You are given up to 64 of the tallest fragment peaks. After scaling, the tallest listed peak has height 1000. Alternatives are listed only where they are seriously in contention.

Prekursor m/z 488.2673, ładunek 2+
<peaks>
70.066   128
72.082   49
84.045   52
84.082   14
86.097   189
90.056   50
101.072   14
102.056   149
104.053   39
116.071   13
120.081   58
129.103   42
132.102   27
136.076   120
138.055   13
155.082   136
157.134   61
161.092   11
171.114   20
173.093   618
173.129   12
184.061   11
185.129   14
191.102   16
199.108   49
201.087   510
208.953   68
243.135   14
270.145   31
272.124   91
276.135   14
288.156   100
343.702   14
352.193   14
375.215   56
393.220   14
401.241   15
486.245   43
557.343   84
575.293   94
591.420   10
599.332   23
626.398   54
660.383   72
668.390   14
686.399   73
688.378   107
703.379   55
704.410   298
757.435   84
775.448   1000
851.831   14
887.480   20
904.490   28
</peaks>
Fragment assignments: 90.056 is y1 +A, 191.102 is y2 +T, 288.156 is y3 +P, 401.241 is y4 +L, 557.343 is y5 +R, 704.410 is y6 +F, 775.448 is y7 +A, 904.490 is y8 +E, 201.087 is b2 +AE, 272.124 is b3 +A, 575.293 is b5 +FR, 688.378 is b6 +L, 393.220 is b7++ +P, 270.145 is y3-H2O, 686.399 is y6-H2O, 343.702 is y6-H2O++, 757.435 is y7-H2O, 173.093 is a2, 660.383 is a6, 171.114 is internal PT-CO, 199.108 is internal PT, 375.215 is internal AFR, 70.066 is P immonium, 84.045 is E-H2O immonium, 86.097 is L/I immonium, 102.056 is E immonium, 120.081 is F immonium
Putative peptide: AEAFRLPTA (99%)
PTMs: none
Theoretical neutral mass: 974.5185 Da
Mass error: +1.6 ppm
Explained intensity: 81%
Protein: PDZ domain-containing protein GIPC1 (GIPC1, O14908)
Species: Homo sapiens
Observed mass: 974.520 Da
Order taken from the database: none

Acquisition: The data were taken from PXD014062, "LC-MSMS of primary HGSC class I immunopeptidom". Sample species: Homo sapiens. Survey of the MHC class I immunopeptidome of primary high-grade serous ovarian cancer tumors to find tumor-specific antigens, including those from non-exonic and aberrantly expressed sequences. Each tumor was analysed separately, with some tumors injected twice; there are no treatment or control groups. Experimental condition: material: ovarian tumor tissue; clinical group: high-grade serous ovarian carcinoma; extract: MHC class I immunoprecipitated peptides (W6/32). No protease was added before measurement. Spectrometer: Q Exactive HF.